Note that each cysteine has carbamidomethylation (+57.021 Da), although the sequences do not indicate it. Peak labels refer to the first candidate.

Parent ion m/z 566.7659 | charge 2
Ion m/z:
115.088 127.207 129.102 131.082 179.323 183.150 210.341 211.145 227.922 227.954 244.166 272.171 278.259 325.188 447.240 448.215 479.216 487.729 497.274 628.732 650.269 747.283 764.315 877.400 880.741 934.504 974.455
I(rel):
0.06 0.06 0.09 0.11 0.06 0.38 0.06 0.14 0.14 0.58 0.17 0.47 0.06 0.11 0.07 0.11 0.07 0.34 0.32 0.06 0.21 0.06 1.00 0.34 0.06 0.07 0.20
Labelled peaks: 131.082 [a2] | 183.150 [int. PI-CO] | 211.145 [int. PI] | 325.188 [int. PIN] | 448.215 [y4] | 479.216 [y9-NH3²⁺] | 487.729 [y9²⁺] | 650.269 [y6] | 747.283 [y7-NH3] | 764.315 [y7] | 877.400 [y8] | 974.455 [y9]
Best hit: SAPINSDSQ(+0.98)GR (prob. 95%)
Mods: deamidation on Q9 | Elemental formula: C44H73N15O20 | Theoretical neutral mass: 1131.5156 Da | Error: +1.4 ppm | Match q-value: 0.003

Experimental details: Species in the dataset: Mus musculus and Heterocephalus glaber. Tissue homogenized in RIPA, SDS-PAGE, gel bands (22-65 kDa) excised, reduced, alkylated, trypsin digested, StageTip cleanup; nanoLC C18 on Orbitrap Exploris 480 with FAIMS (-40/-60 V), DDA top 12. Sample conditions: extract: in-gel tryptic digest. Protein digestion was performed with trypsin. Instrument: Orbitrap Exploris 480, HCD.